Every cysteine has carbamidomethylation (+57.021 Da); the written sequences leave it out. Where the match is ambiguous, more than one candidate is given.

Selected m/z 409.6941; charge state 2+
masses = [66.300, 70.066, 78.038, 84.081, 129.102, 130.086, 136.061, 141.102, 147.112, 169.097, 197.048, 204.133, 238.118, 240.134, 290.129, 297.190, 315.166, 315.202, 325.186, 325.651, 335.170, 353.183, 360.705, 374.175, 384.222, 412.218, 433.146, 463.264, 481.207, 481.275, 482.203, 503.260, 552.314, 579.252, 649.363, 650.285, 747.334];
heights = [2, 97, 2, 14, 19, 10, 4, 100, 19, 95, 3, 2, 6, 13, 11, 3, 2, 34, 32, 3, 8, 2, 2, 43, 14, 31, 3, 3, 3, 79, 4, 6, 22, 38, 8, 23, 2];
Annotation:
mz,ion
141.102,a2
70.066,imm P
169.097,b2
481.275,y5-98
374.175,y7^2
579.252,y5
315.202,y3
325.186,y7-98^2
650.285,y6
552.314,y6-98
147.112,y1
129.102,y1-18
384.222,y4-98
84.081,imm K-17
240.134,b3
290.129,y5^2
130.086,y1-17
649.363,y7-98
503.260,b6-98
482.203,y4
433.146,int PAPS(+79.97)
325.651,y6^2
297.190,y3-18
360.705,parent-98^2
Suggested sequence: APAPS(+79.97)PAK, very high
Mods: phosphorylation on S5
Theoretical neutral mass: 817.3735 Da
Matched intensity: 91%
Backbone bonds with an ion: 6 of 7
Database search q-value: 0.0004

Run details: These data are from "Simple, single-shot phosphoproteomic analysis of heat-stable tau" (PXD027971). The study covers Macaca mulatta and Rattus norvegicus. Recorded for this sample: material: dorsolateral prefrontal cortex; time: 25.3 years of age; age group: aged; extract: heat-stable fraction, TiO2 phosphopeptide enrichment. Enzyme used for proteolysis: trypsin. Which instrument? Q Exactive.